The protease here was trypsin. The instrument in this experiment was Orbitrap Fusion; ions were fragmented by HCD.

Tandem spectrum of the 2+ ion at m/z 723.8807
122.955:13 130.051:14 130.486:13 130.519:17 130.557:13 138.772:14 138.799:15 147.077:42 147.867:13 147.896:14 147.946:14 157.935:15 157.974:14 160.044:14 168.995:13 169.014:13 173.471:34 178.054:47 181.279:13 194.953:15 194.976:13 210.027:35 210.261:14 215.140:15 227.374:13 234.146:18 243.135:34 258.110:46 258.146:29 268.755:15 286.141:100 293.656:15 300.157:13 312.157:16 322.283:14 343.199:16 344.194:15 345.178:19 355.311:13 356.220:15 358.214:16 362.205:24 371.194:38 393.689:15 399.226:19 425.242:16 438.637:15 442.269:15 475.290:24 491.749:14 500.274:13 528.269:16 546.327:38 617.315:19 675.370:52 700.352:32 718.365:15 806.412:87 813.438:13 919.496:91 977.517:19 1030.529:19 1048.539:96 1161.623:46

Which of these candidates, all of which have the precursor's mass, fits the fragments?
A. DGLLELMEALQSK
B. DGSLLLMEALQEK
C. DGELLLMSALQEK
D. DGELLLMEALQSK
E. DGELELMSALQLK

DGLLELMEALQSK, labeled A. The number of matched b and y ions is 12 for A, 0 for B, 4 for C, 8 for D and 0 for E.

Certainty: 99%
Labelled peaks:
int(LE-CO) 215.140
y2 234.146
int(LE) 243.135
a3 258.146
b3 286.141
y3-H2O 344.194
y3-NH3 345.178
int(LLE) 356.220
y3 362.205
b4 399.226
y4 475.290
a5 500.274
b5 528.269
y5 546.327
y6 675.370
y7 806.412
y8 919.496
y9-H2O 1030.529
y9 1048.539
y10 1161.623